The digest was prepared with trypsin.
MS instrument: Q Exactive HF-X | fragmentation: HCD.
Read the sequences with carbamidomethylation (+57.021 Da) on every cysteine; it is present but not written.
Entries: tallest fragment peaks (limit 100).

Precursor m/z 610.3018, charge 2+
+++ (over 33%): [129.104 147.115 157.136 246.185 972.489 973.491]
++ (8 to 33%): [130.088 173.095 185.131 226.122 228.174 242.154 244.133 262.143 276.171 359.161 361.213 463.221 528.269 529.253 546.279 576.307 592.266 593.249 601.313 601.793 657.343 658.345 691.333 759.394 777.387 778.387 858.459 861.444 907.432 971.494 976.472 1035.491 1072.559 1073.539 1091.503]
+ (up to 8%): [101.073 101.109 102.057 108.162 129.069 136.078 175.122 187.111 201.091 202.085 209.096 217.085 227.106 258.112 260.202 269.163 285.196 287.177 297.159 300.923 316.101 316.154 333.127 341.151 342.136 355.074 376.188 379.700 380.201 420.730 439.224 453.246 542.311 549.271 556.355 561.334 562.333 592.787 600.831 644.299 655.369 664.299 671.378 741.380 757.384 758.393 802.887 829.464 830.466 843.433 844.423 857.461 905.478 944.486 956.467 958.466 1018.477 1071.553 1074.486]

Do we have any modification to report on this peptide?
Yes - deamidation on N3.

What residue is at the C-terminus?
Lysine [K].

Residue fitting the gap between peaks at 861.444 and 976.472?
The interval measures 115.028 and matches asparagine (N) with deamidation, residue mass 115.027.

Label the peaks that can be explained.
101.109 a1, 129.104 y1-18, 130.088 y1-17, 147.115 y1, 226.122 b2-18, 227.106 b2-17, 244.133 b2, 262.143 y2, 316.154 DLS internal, 341.151 b3-18, 342.136 b3-17, 359.161 b3, 376.188 y3, 463.221 y4, 576.307 y5, 601.793 p-17^2, 644.299 b6, 691.333 y6, 757.384 b7, 843.433 y8-18, 844.423 b8, 861.444 y8, 958.466 b9, 976.472 y9, 1091.503 y10

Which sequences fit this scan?
KDN(deam)GIDLSNDK
Posterior probability: 0.99

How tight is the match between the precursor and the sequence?
The mass error is +13.3 ppm, as the calculated m/z is 610.2937.

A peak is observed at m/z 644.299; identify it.
m/z 644.299, ion b6, the first 6 residues (KDNGID), charge 1+.